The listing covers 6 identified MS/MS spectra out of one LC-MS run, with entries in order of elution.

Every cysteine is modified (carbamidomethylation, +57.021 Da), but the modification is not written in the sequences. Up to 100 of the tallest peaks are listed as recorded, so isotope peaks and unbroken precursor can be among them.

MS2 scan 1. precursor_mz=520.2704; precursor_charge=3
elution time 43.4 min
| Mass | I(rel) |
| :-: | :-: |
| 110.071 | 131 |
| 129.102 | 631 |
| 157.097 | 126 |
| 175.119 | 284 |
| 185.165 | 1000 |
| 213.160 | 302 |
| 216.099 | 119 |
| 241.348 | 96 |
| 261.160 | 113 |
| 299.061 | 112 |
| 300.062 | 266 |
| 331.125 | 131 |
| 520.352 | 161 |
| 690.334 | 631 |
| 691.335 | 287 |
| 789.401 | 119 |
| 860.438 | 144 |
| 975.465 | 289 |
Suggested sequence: LVGVSQDAVGHSAYR (90%)
Ions assigned:
m/z 110.07: imm(H)
m/z 129.10: VG-CO internal
m/z 157.10: VG internal
m/z 175.12: y1
m/z 185.17: a2
m/z 213.16: b2
m/z 216.10: SQ internal
m/z 331.13: SQD internal
m/z 690.33: y6
m/z 691.34: y6 13C
m/z 789.40: y7
m/z 860.44: y8
m/z 975.47: y9

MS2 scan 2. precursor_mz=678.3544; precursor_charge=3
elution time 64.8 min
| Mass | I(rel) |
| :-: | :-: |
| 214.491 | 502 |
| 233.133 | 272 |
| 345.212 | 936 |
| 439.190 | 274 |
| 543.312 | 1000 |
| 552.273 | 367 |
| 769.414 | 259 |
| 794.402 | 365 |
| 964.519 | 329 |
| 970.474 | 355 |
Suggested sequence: ATHELLEIGVSNPEPTPTK (90%)
Ions assigned:
m/z 345.21: y3
m/z 439.19: b4
m/z 543.31: y5
m/z 552.27: b5
m/z 769.41: y7
m/z 794.40: b7
m/z 964.52: b9
m/z 970.47: y9

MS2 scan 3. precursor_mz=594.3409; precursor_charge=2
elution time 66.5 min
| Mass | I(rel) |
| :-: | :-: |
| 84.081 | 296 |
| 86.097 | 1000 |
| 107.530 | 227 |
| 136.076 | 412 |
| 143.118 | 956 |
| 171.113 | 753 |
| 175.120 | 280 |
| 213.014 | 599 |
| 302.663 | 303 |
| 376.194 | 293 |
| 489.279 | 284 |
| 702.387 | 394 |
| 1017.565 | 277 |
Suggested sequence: AVTTLNVLSGGR (90%)
Ions assigned:
m/z 86.10: imm(L/I)
m/z 143.12: a2
m/z 171.11: b2
m/z 175.12: y1
m/z 376.19: y4
m/z 489.28: y5
m/z 702.39: y7
m/z 1017.57: y10

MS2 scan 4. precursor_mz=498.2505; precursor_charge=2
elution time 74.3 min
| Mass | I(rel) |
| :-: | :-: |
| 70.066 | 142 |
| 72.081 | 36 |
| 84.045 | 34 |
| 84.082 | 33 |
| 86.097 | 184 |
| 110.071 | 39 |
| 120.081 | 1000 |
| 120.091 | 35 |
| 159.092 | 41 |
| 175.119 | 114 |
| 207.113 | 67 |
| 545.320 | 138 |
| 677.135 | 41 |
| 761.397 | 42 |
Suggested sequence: FSTDAWLR (90%)
Ions assigned:
m/z 86.10: imm(L/I)
m/z 120.08: imm(F)
m/z 159.09: imm(W)
m/z 175.12: y1
m/z 207.11: a2
m/z 545.32: y4
m/z 761.40: y6

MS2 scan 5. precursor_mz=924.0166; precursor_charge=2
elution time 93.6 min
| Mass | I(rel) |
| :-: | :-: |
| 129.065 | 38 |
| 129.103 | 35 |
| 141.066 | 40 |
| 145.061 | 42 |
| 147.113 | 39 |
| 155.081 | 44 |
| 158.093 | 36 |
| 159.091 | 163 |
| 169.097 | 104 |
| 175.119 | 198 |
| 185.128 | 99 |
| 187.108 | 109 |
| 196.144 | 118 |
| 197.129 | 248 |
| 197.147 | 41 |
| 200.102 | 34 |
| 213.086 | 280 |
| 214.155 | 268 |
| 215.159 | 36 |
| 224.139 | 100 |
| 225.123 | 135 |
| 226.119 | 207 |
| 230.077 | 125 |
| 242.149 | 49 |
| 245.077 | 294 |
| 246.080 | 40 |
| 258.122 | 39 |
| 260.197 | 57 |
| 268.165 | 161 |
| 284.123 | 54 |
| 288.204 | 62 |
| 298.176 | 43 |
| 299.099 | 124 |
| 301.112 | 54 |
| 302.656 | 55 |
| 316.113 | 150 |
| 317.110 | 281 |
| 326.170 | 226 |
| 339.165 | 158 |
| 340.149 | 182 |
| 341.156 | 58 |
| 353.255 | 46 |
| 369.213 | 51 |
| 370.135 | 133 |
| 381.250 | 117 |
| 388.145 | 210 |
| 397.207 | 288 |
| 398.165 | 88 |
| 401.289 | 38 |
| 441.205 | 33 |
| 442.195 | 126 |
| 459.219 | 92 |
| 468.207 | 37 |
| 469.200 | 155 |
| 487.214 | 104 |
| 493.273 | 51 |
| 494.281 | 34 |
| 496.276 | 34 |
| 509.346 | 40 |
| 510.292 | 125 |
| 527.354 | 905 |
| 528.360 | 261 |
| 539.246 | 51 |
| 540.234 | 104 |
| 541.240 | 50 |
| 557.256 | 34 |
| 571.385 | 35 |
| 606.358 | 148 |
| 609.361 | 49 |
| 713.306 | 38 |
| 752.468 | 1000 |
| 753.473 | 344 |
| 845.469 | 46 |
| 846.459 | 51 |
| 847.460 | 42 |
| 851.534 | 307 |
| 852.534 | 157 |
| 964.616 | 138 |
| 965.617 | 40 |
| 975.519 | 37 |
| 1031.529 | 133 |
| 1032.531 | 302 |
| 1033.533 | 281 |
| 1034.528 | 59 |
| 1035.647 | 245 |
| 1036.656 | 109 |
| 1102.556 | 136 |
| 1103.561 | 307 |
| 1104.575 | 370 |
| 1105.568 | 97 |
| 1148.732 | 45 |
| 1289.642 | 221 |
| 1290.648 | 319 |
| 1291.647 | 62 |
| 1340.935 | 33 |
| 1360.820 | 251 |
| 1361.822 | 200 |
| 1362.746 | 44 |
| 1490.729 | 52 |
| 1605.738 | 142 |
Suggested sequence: VSGGDAPDIAIVPQPGLLK (99%)
Ions assigned:
m/z 129.10: y1-H2O
m/z 147.11: y1
m/z 169.10: b2-H2O
m/z 187.11: b2
m/z 226.12: b3-H2O
m/z 230.08: GGD internal
m/z 260.20: y2
m/z 268.17: PGL internal
m/z 284.12: DAP internal
m/z 301.11: GGDA internal
m/z 317.11: SGGD internal
m/z 326.17: PDI internal
m/z 381.25: AIVP internal
m/z 397.21: APDI internal
m/z 398.17: b5-H2O
m/z 459.22: a6
m/z 469.20: b6-H2O
m/z 487.21: b6
m/z 493.27: PQPGL internal
m/z 494.28: PQPGL internal 13C
m/z 510.29: PDIAI internal
m/z 527.35: y5
m/z 528.36: y5 13C
m/z 606.36: PQPGLL internal
m/z 609.36: PDIAIV internal
m/z 752.47: y7
m/z 753.47: y7 13C
m/z 851.53: y8
m/z 852.53: y8 13C
m/z 964.62: y9
m/z 965.62: y9 13C
m/z 1035.65: y10
m/z 1036.66: y10 13C
m/z 1148.73: y11
m/z 1360.82: y13
m/z 1361.82: y13 13C
Another precursor seems to contribute: QLDEAWAGENCGLLLR (2+, m/z 922.95): y1 175.12, b2 242.15, y2 288.20, y3 401.29, b5 557.26, y7 845.47, y9 1031.53

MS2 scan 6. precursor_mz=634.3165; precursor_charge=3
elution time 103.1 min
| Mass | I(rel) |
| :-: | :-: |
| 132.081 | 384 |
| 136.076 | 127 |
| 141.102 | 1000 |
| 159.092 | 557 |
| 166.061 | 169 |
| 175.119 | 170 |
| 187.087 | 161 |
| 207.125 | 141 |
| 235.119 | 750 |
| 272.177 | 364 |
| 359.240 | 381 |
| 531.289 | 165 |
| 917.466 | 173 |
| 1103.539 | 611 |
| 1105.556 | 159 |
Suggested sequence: LWTYPHWSDALGDALR (90%)
Ions assigned:
m/z 136.08: imm(Y)
m/z 159.09: imm(W)
m/z 175.12: y1
m/z 207.13: PH-CO internal
m/z 235.12: PH internal
m/z 272.18: a2
m/z 359.24: y3
m/z 531.29: y5
m/z 917.47: y9
m/z 1103.54: y10

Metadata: Sample: Microbacterium sp. LEw-1055. Experimental condition: strain: Viu22. Peptides were generated by digestion with trypsin. Mass spectrometer used: Q Exactive HF.